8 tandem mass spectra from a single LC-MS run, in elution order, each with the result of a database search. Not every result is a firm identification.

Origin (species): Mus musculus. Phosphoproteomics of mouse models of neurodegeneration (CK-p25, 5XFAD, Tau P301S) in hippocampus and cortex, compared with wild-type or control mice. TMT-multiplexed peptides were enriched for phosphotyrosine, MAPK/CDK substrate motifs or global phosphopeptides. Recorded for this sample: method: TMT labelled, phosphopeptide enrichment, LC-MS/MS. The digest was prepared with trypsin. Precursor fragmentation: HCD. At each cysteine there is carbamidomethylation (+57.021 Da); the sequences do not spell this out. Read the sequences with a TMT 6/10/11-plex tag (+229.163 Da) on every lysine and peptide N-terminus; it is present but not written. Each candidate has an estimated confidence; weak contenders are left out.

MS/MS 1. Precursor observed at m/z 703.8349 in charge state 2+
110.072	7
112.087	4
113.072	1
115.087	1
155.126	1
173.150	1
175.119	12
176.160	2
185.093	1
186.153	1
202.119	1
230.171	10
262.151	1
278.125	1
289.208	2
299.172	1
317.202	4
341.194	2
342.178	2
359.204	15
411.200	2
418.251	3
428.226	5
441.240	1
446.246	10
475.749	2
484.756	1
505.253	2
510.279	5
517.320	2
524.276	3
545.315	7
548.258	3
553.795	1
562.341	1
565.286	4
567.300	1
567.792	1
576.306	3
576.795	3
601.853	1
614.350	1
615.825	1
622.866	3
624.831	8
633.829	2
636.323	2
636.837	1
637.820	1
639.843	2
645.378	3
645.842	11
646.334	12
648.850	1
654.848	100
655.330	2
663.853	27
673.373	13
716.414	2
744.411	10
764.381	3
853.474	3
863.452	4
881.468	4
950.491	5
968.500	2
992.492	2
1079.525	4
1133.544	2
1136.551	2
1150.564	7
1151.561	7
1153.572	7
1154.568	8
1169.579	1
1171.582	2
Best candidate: SEVQAHS(ph)PSR, high
Error: -0.1 ppm; Bonds covered: 9 of 9
Interpreted peaks: 175.119 (y1); 262.151 (y2); 359.204 (y3); 317.202 (b1); 446.246 (b2); 545.315 (b3); 673.373 (b4); 744.411 (b5); 881.468 (b6); 441.240 (b6^2); 341.194 (y3-H2O); 342.178 (y3-NH3); 565.286 (y5-H3PO4); 636.323 (y6-H3PO4); 764.381 (y7-H3PO4); 992.492 (y9-H3PO4); 863.452 (b6-H2O); 950.491 (b7-H3PO4); 475.749 (b7-H3PO4^2); 524.276 (b8-H3PO4^2); 567.792 (b9-H3PO4^2); 289.208 (a1); 418.251 (a2); 517.320 (a3); 645.378 (a4); 716.414 (a5); 853.474 (a6); 654.848 (prec-H3PO4^2); 185.093 (internal PS); 299.172 (internal VQA); 110.072 (imm H); 112.087 (imm R-NH3); 230.171 (whole tag)

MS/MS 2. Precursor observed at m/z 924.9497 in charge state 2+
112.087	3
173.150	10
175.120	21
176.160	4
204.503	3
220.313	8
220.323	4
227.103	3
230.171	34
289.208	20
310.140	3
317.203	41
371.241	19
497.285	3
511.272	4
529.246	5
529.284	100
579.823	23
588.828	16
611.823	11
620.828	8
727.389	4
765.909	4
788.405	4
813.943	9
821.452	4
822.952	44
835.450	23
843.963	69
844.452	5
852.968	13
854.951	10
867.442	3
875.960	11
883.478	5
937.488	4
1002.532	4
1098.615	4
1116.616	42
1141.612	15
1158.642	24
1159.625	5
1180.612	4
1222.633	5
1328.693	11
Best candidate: SPDPEM(ox)VPRGS(ph)PVR, fairly high
Error: +2.4 ppm; Bonds covered: 4 of 13
Interpreted peaks: 175.120 (y1); 371.241 (y3); 317.203 (b1); 529.284 (b3); 497.285 (y5-H3PO4); 1222.633 (y11-H3PO4); 611.823 (y11-H3PO4^2); 511.272 (b3-H2O); 937.488 (b7-CH4SO); 289.208 (a1); 875.960 (prec-H3PO4^2); 310.140 (internal PDP); 112.087 (imm R-NH3); 230.171 (whole tag)

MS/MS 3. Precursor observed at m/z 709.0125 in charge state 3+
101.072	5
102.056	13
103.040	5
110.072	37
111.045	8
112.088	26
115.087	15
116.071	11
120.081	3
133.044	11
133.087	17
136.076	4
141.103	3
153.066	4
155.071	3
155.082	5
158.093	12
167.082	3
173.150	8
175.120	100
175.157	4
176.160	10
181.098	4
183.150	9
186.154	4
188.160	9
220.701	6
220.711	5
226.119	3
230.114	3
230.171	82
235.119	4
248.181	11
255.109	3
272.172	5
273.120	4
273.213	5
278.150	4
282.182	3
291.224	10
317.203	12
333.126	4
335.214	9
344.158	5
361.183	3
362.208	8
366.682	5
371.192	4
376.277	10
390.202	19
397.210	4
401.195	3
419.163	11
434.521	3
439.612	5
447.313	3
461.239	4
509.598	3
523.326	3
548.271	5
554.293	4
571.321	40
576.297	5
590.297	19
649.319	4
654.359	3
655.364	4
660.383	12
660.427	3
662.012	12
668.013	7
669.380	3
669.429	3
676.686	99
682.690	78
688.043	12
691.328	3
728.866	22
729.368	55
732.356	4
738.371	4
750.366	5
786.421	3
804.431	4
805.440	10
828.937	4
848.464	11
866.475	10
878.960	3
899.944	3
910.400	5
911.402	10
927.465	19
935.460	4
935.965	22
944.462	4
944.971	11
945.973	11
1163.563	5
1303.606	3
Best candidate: CASTTCLRPPT(ph)PLADR, high
Error: +4.5 ppm; Bonds covered: 10 of 15
Interpreted peaks: 175.120 (y1); 361.183 (y3); 181.098 (y3^2); 571.321 (y5); 390.202 (b1); 461.239 (b2); 548.271 (b3); 649.319 (b4); 750.366 (b5); 910.400 (b6); 590.297 (b8^2); 158.093 (y1-NH3); 273.120 (y2-NH3); 344.158 (y3-NH3); 554.293 (y5-NH3); 654.359 (y6-H3PO4); 848.464 (y8-H3PO4); 732.356 (b5-H2O); 728.866 (b11-H3PO4^2); 362.208 (a1); 282.182 (internal PLA); 397.210 (internal PLAD); 112.088 (imm R-NH3); 133.044 (imm C(cam)); 230.171 (whole tag)

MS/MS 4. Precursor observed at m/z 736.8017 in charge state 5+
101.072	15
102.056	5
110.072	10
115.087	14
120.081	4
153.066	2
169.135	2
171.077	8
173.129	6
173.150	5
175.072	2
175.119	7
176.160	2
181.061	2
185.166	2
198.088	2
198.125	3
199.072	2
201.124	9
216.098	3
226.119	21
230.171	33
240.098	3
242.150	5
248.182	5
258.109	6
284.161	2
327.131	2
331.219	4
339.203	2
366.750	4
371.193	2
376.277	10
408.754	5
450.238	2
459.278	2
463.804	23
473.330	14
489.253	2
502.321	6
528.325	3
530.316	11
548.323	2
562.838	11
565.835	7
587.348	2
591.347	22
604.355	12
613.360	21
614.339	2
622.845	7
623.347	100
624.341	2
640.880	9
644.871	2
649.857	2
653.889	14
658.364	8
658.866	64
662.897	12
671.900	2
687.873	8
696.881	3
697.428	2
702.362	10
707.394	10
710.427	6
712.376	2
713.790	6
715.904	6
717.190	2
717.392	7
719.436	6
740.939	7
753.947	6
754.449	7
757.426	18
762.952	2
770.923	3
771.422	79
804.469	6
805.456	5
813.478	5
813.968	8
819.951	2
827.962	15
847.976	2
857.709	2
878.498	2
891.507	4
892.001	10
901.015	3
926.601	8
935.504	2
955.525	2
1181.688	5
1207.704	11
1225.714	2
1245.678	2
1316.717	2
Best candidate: TQQDKADAPQIQSSTSLVTS(ph)EPVTRPK, fairly high; TQQDKADAPQIQSSTSLVT(ph)SEPVTRPK, very low
Same sequence; the site is what is uncertain.
Error: +7.7 ppm; Bonds covered: 16 of 26
Interpreted peaks (top candidate): 376.277 (y1); 473.330 (y2); 926.601 (y6); 463.804 (y6^2); 528.325 (y7^2); 331.219 (b1); 459.278 (b2); 702.362 (b4); 530.316 (b5^2); 565.835 (b6^2); 1245.678 (b7); 623.347 (b7^2); 1316.717 (b8); 658.866 (b8^2); 707.394 (b9^2); 771.422 (b10^2); 827.962 (b11^2); 892.001 (b12^2); 935.504 (b13^2); 562.838 (y8-H3PO4^2); 1225.714 (y9-H3PO4); 613.360 (y9-H3PO4^2); 662.897 (y10-H3PO4^2); 719.436 (y11-H3PO4^2); 762.952 (y12-H3PO4^2); 813.478 (y13-H3PO4^2); 614.339 (b7-H2O^2); 649.857 (b8-H2O^2); 173.129 (internal SL-CO); 175.072 (internal SS); 198.088 (internal QS-H2O); 198.125 (internal PQ-CO); 201.124 (internal SL); 216.098 (internal QS); 226.119 (internal PQ); 242.150 (internal QI); 258.109 (internal ADA); 339.203 (internal PQI); 101.072 (imm Q); 102.056 (imm E); 230.171 (whole tag)

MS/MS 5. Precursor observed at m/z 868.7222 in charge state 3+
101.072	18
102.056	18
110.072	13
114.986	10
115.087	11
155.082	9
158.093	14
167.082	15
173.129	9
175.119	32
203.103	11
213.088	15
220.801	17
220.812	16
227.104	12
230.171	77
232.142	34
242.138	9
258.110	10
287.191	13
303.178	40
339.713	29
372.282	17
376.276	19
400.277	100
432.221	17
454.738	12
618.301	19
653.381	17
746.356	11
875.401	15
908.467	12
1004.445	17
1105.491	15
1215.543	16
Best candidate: GLPSS(ph)ASDM(ox)SLQTEEQWEAGR, very low; GLPS(ph)SASDM(ox)SLQTEEQWEAGR, very low; GLPSSAS(ph)DM(ox)SLQTEEQWEAGR, very low; GLPSSASDM(ox)S(ph)LQTEEQWEAGR, very low
Same sequence; the site is what is uncertain.
Interpreted peaks (top candidate): 175.119 (y1); 232.142 (y2); 303.178 (y3); 432.221 (y4); 618.301 (y5); 746.356 (y6); 875.401 (y7); 1004.445 (y8); 1105.491 (y9); 287.191 (b1); 400.277 (b2); 158.093 (y1-NH3); 1215.543 (y10-H2O); 653.381 (b5-H3PO4); 372.282 (a2); 258.110 (internal EQ); 101.072 (imm Q); 102.056 (imm E); 230.171 (whole tag)

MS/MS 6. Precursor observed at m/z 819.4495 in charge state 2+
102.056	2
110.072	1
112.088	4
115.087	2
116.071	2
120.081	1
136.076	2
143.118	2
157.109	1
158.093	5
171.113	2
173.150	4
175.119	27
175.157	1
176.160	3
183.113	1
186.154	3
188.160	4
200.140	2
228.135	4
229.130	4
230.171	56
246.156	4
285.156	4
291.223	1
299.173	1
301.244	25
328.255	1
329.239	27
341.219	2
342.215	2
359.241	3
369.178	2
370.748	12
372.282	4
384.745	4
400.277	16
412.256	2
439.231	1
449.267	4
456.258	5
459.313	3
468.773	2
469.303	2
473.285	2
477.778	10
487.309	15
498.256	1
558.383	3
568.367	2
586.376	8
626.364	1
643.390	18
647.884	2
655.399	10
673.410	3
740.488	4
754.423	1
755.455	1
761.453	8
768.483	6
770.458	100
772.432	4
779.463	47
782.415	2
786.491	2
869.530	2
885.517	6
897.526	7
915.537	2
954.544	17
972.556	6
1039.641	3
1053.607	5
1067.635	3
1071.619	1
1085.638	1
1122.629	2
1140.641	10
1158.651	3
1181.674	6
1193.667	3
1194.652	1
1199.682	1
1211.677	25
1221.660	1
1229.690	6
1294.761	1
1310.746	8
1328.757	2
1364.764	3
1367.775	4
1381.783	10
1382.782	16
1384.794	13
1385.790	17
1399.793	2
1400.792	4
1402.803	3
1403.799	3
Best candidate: VAS(ph)VSLEGLNLAR, medium; VASVS(ph)LEGLNLAR, very low
Same sequence; the site is what is uncertain.
Interpreted peaks (top candidate): 175.119 (y1); 246.156 (y2); 359.241 (y3); 473.285 (y4); 643.390 (y6); 772.432 (y7); 885.517 (y8); 972.556 (y9); 1071.619 (y10); 329.239 (b1); 400.277 (b2); 157.109 (y1-H2O); 158.093 (y1-NH3); 229.130 (y2-NH3); 342.215 (y3-NH3); 456.258 (y4-NH3); 626.364 (y6-NH3); 754.423 (y7-H2O); 477.778 (y9-H2O^2); 1053.607 (y10-H2O); 1140.641 (y11-H3PO4); 1211.677 (y12-H3PO4); 469.303 (b3-H3PO4); 568.367 (b4-H3PO4); 655.399 (b5-H3PO4); 768.483 (b6-H3PO4); 897.526 (b7-H3PO4); 954.544 (b8-H3PO4); 1067.635 (b9-H3PO4); 1181.674 (b10-H3PO4); 1294.761 (b11-H3PO4); 301.244 (a1); 372.282 (a2); 770.458 (prec-H3PO4^2); 143.118 (internal GL-CO); 171.113 (internal GL); 200.140 (internal LN-CO); 228.135 (internal LN); 285.156 (internal GLN); 299.173 (internal NLA); 341.219 (internal LNL); 412.256 (internal LNLA); 102.056 (imm E); 112.088 (imm R-NH3); 230.171 (whole tag)

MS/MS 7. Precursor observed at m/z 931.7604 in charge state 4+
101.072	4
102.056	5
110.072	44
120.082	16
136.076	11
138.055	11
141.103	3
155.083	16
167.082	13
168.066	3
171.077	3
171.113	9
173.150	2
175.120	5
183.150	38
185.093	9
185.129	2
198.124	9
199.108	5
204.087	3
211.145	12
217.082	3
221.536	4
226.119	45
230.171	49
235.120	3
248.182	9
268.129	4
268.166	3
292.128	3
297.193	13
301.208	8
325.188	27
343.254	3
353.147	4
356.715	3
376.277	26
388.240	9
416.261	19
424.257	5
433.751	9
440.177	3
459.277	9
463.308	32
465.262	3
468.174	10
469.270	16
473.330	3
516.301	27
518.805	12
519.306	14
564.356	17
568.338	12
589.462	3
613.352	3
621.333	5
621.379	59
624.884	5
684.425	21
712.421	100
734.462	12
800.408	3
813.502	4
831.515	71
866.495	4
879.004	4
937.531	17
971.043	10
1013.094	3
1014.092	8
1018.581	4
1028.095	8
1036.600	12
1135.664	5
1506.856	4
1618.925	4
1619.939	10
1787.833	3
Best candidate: TGPAPM(ox)AVLWSFT(ph)PLGSLVLQPVAVTSGASSK, low; TGPAPM(ox)AVLWS(ph)FTPLGSLVLQPVAVTSGASSK, very low; TGPAPM(ox)AVLWSFTPLGS(ph)LVLQPVAVTSGASSK, very low
Same sequence; the site is what is uncertain.
Interpreted peaks (top candidate): 376.277 (y1); 463.308 (y2); 621.379 (y4); 866.495 (y7); 433.751 (y7^2); 1036.600 (y9); 518.805 (y9^2); 1135.664 (y10); 568.338 (y10^2); 388.240 (b2); 800.408 (b6); 1018.581 (y9-H2O); 1619.939 (y30-H3PO4^2); 226.119 (internal GPA); 268.166 (internal PLG); 325.188 (internal QPV); 101.072 (imm Q); 120.082 (imm F); 230.171 (whole tag); 519.306 (y9^2 13C)

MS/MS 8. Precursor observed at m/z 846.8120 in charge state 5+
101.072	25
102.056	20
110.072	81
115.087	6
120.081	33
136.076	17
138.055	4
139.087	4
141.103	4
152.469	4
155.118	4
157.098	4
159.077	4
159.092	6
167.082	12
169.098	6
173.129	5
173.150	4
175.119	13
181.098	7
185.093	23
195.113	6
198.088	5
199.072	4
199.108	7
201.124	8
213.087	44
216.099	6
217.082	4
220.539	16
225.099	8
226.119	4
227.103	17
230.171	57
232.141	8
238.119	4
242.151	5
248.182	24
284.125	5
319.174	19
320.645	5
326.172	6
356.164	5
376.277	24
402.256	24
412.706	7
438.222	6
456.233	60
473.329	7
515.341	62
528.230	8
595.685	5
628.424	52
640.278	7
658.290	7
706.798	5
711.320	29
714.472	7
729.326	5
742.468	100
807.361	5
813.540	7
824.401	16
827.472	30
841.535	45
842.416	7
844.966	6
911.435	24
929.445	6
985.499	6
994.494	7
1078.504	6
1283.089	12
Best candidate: ATLLNVPDLSDSIHSANASERDDISEIQSLAS(ph)DHSGR, very low; ATLLNVPDLS(ph)DSIHSANASERDDISEIQSLASDHSGR, very low; ATLLNVPDLSDS(ph)IHSANASERDDISEIQSLASDHSGR, very low; ATLLNVPDLSDSIHS(ph)ANASERDDISEIQSLASDHSGR, very low
Same sequence; the site is what is uncertain.
Interpreted peaks (top candidate): 175.119 (y1); 232.141 (y2); 319.174 (y3); 456.233 (y4); 402.256 (b2); 515.341 (b3); 628.424 (b4); 742.468 (b5); 841.535 (b6); 438.222 (y4-H2O); 640.278 (y6-H3PO4); 320.645 (y6-H3PO4^2); 711.320 (y7-H3PO4); 356.164 (y7-H3PO4^2); 824.401 (y8-H3PO4); 412.706 (y8-H3PO4^2); 911.435 (y9-H3PO4); 844.966 (b14-NH3^2); 714.472 (a5); 813.540 (a6); 159.077 (internal SA); 173.129 (internal LS-CO); 185.093 (internal PD-CO); 198.088 (internal QS-H2O); 199.072 (internal SE-H2O); 201.124 (internal LS); 213.087 (internal PD); 216.099 (internal QS); 217.082 (internal SE); 225.099 (internal HS); 242.151 (internal IQ); 326.172 (internal PDL); 528.230 (internal PDLSD); 101.072 (imm Q); 102.056 (imm E); 110.072 (imm H); 230.171 (whole tag)